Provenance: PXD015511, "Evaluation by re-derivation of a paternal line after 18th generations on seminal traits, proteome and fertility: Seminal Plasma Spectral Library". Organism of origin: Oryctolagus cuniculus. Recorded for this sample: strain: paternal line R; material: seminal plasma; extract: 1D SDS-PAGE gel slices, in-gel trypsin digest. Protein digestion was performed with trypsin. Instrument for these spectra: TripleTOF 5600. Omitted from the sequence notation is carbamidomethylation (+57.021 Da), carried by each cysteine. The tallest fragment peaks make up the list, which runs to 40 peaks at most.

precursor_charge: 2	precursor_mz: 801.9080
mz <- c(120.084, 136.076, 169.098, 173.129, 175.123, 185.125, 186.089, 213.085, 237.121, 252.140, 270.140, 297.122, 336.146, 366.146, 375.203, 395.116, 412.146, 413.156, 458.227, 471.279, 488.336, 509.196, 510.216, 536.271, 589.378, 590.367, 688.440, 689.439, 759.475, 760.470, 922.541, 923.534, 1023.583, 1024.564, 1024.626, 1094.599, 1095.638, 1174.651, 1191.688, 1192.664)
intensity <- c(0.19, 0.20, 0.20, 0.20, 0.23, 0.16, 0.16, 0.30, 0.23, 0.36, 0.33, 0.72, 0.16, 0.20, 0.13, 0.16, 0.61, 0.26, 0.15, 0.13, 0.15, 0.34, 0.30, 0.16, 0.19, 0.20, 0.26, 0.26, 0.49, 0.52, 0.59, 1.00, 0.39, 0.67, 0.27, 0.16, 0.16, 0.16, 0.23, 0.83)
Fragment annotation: 589.378 (y5) | 688.440 (y6) | 759.475 (y7) | 922.541 (y8) | 1023.583 (y9) | 1094.599 (y10) | 1191.688 (y11) | 297.122 (b3) | 412.146 (b4) | 509.196 (b5) | 1174.651 (y11-NH3) | 395.116 (b4-NH3) | 136.076 (Imm-Y)
Call: (pyro)-QGQDPATYAVTSLLR
Confidence in the match: 99%
Alternative assignments: none found
Theoretical neutral mass: 1601.8049 Da
Precursor error: -2.2 ppm
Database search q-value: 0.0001
Neutral mass: 1601.801 Da
Residues whose order the peaks leave open: Q1-Q3, T11-R15